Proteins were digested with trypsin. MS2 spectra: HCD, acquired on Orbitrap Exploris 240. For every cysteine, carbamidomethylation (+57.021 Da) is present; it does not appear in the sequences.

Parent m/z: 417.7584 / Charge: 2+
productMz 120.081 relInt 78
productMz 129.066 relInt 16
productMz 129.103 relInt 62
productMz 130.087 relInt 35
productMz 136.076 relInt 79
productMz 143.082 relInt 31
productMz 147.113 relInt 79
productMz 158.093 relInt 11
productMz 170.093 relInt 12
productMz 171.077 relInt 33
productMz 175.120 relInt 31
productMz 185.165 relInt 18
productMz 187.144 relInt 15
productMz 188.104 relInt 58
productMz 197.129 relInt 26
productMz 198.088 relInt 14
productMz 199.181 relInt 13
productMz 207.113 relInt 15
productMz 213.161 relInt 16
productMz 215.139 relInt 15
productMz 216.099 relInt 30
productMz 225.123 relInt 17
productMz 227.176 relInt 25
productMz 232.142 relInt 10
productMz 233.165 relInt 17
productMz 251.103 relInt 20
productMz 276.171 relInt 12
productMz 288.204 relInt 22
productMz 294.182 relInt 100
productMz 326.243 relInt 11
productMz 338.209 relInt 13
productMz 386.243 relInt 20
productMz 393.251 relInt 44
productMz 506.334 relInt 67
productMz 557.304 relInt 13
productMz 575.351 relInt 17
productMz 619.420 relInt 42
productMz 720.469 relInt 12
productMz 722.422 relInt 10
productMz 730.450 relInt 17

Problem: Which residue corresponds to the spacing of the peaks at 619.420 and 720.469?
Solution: The step is 101.049; threonine (T) has residue mass 101.048 and matches it.

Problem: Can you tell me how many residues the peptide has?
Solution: Its length is 7 residues.

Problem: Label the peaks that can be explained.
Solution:
147.11 y1 +K
294.18 y2 +F
393.25 y3 +V
506.33 y4 +L
619.42 y5 +L
720.47 y6 +T
216.10 b2 +NT
129.10 y1-H2O
130.09 y1-NH3
276.17 y2-H2O
198.09 b2-H2O
188.10 a2
185.17 LV-CO internal
187.14 TL-CO internal
197.13 TL-H2O internal
199.18 LL-CO internal
213.16 LV internal
215.14 TL internal
227.18 LL internal
326.24 LLV internal
120.08 imm. F

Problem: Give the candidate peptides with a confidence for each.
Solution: NTLLVFK, near certain

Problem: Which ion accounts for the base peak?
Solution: m/z 294.182 is due to y2, that is, the last 2 residues (FK), charge 1+.

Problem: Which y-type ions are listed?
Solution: y1, y2, y3, y4, y5 and y6.

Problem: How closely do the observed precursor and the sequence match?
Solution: Calculated m/z 417.7578 implies an error of +1.4 ppm.

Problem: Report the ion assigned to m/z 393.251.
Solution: The peak at m/z 393.251 belongs to y3, i.e. the last 3 residues (VFK), charge 1+.